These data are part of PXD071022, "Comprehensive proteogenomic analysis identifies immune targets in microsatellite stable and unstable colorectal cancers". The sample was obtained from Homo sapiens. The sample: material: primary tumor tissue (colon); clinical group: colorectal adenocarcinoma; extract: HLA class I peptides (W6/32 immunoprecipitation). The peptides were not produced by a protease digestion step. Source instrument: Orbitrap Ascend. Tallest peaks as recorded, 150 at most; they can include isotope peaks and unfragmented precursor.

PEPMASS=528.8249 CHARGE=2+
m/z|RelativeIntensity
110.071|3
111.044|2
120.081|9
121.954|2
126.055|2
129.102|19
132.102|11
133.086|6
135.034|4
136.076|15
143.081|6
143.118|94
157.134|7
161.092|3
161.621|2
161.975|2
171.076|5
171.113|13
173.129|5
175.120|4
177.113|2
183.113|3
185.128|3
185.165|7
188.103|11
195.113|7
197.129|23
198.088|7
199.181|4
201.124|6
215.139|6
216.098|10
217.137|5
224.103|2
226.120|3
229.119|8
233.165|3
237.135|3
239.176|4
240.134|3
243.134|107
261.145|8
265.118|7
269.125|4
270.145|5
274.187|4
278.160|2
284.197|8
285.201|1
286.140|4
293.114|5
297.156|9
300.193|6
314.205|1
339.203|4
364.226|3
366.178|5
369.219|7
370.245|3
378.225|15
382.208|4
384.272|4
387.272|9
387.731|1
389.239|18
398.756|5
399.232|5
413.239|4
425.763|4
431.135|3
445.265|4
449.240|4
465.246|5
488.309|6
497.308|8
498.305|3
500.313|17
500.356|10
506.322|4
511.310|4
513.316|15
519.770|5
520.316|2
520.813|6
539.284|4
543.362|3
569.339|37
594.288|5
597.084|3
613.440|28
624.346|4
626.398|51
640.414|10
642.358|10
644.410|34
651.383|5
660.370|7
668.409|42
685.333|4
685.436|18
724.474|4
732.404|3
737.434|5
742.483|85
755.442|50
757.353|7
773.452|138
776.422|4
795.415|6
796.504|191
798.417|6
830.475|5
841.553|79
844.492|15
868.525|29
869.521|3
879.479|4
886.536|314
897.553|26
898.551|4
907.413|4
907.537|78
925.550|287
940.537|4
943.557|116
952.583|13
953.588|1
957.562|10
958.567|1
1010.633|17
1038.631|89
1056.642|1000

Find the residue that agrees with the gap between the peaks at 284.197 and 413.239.
A residue mass of 129.043, that of glutamate (E), matches the observed gap of 129.042.

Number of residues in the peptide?
9 amino acid residues.

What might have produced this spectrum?
GLLERVKEL
Assignment confidence: 99%

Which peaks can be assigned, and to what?
parent (1056.642) | y7 (886.536) | b8 (925.550) | b7 (796.504) | y6 (773.452) | y2-H2O (243.134) | a2 (143.118) | b8-H2O (907.537) | y5-H2O (626.398) | y6-H2O (755.442) | b6 (668.409) | b5 (569.339) | y5 (644.410) | y7-H2O (868.525) | a8 (897.553) | y3 (389.239) | y8²⁺ (500.313) | int. ERVK (513.316) | y6-H2O²⁺ (378.225) | b2 (171.113) | y1 (132.102) | a6 (640.414) | b3 (284.197) | y2 (261.145) | y4 (488.309) | b7²⁺ (398.756) | int. LER (399.232) | b6-NH3 (651.383) | int. RVK (384.272) | b4 (413.239) | a8 iso1 (898.551) | y7-H2O iso1 (869.521) | int. LERV (498.305) | parent-NH3²⁺ (520.316) | b3 iso1 (285.201)
Likely co-fragmented peptide: NTVELIIVR/2 at m/z 528.82, with y1 (175.120) | b2 (216.098) | y2 (274.187) | y3 (387.272) | y4 (500.356) | y5 (613.440) | y6 (742.483) | y7 (841.553)